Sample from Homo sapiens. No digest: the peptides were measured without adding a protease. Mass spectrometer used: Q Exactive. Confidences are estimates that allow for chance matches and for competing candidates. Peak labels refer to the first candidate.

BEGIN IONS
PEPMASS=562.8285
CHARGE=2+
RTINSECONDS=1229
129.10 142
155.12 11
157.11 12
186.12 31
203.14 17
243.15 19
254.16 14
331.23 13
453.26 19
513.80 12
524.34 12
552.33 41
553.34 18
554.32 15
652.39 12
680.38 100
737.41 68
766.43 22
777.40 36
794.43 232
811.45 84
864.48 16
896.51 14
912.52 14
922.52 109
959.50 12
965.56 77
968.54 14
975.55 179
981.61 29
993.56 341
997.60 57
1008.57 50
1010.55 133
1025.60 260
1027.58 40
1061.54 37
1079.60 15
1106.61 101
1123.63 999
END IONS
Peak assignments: 203.14 y2+ | 243.15 int(GGK) | 254.16 b2+ | 331.23 y3+ | 453.26 b4+ | 552.33 b5+ | 554.32 precursor-NH3++ | 652.39 a6+ | 680.38 b6+ | 737.41 b7+ | 766.43 a8+ | 777.40 b8-NH3+ | 794.43 b8+ | 922.52 b9+ | 965.56 a10+ | 975.55 b10-H2O+ | 993.56 b10+
Interpretation: RPQAVQGGKAL - near certain, 99%
Modifications: none
Molecular formula: C48H85N17O14
Calculated mass: 1123.6462 Da
Bonds covered: 8 of 10
Protein: Translation initiation factor IF-3, mitochondrial (MTIF3, Q9H2K0)
Observed mass: 1123.642 Da
Order not fixed by the main ion series: R1-P2, Q3-A4